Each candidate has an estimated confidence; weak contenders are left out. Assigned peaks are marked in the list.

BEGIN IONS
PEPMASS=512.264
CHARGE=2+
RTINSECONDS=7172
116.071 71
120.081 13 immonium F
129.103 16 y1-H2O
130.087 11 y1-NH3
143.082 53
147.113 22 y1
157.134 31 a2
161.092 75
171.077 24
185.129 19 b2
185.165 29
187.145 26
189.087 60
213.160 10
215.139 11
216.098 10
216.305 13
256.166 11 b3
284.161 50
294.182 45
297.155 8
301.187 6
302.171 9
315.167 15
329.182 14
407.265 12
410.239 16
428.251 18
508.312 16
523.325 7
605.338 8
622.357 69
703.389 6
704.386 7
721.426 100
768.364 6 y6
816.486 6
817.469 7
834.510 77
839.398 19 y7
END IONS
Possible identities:
1. ALAIEEFCK	45%
Precursor neutral mass: 1022.513 Da

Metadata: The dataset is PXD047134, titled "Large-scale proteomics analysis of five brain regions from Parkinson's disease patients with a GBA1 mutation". This one is from Homo sapiens. Recorded for this sample: material: brain tissue; clinical group: idiopathic Parkinson's disease. The proteins were cleaved with trypsin. Instrument = Q Exactive HF; fragmentation = HCD.